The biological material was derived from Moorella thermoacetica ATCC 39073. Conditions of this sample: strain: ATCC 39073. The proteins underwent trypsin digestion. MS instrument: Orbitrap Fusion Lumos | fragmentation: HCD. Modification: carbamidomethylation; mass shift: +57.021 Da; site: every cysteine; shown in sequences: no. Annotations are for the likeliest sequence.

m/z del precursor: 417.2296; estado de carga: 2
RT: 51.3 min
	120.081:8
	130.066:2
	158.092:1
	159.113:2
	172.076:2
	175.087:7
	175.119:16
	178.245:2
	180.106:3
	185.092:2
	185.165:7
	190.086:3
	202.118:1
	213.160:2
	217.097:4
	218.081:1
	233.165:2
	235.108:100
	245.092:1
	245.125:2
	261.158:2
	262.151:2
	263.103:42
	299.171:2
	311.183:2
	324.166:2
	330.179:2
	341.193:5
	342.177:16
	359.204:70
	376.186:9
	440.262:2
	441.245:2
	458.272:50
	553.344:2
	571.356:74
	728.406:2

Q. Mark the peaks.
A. y1 +R 175.119 | y2 +S 262.151 | y3 +P 359.204 | y4 +V 458.272 | y5 +L 571.356 | b2 +DF 263.103 | b3 +L 376.186 | y1-NH3 158.092 | y2-NH3 245.125 | y3-H2O 341.193 | y3-NH3 342.177 | y4-H2O 440.262 | y4-NH3 441.245 | y5-H2O 553.344 | b2-H2O 245.092 | a2 235.108 | internal PS 185.092 | internal LV-CO 185.165 | internal LV 213.160 | internal FL-CO 233.165 | internal FL 261.158 | Imm-F 120.081

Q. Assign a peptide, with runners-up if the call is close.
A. DFLVPSR
Confidence: 0.99

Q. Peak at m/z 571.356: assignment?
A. At m/z 571.356 the ion is y5, which denotes the last 5 residues (LVPSR), charge 1+.

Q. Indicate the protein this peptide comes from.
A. Aspartate--tRNA(Asp/Asn) ligase (aspS, Q2RHW1), residues 187 to 193; the same sequence is also encoded elsewhere (other genes: 1).

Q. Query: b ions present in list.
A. b2 and b3.